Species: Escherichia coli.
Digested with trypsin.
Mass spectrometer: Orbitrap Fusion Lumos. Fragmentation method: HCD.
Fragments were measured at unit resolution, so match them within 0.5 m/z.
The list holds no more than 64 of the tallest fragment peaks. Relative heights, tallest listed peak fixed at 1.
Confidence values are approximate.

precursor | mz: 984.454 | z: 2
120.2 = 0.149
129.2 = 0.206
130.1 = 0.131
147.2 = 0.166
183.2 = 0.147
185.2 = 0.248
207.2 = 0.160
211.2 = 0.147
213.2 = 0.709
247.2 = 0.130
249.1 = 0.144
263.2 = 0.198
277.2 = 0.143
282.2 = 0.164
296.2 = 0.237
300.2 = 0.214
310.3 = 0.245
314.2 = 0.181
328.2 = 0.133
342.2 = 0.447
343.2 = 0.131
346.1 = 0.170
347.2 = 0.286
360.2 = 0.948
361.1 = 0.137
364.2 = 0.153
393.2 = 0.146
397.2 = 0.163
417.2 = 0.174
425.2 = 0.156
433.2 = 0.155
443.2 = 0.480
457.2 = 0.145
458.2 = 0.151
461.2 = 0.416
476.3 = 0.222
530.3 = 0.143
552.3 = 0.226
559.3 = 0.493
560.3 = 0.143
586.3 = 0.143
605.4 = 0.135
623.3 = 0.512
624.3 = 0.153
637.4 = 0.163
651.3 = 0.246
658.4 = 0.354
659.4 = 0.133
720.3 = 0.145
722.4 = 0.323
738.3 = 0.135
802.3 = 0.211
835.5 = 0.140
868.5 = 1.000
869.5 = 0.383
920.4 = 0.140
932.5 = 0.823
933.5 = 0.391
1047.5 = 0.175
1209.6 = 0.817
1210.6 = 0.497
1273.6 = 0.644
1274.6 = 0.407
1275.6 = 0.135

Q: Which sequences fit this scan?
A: FSPDM[Oxidation]TPEDPIVM[Oxidation]ESIK
P(correct): 99%

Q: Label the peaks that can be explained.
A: y8 = 932.5 | y11 = 1273.6 | y5 = 623.3 | y11+i = 1274.6 | y8+i = 933.5 | y6 = 722.4 | y3 = 347.2 | y4 = 476.3 | y1-H2O = 129.2 | b3-H2O = 314.2 | y9 = 1047.5 | y1 = 147.2 | y11^2 = 637.4 | a2 = 207.2 | y5+i = 624.3 | y4-H2O = 458.2 | y7 = 835.5 | y5-H2O = 605.4

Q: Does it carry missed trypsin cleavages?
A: There are none.

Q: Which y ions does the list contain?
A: y1, y3, y4, y5, y6, y7, y8, y9 and y11.

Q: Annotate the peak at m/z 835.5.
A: The ion observed at m/z 835.5 is y7. It represents the last 7 residues (IVMESIK), charge 1+.

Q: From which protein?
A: Thioredoxin/glutathione peroxidase BtuE (btuE, P06610), residues 162 to 178.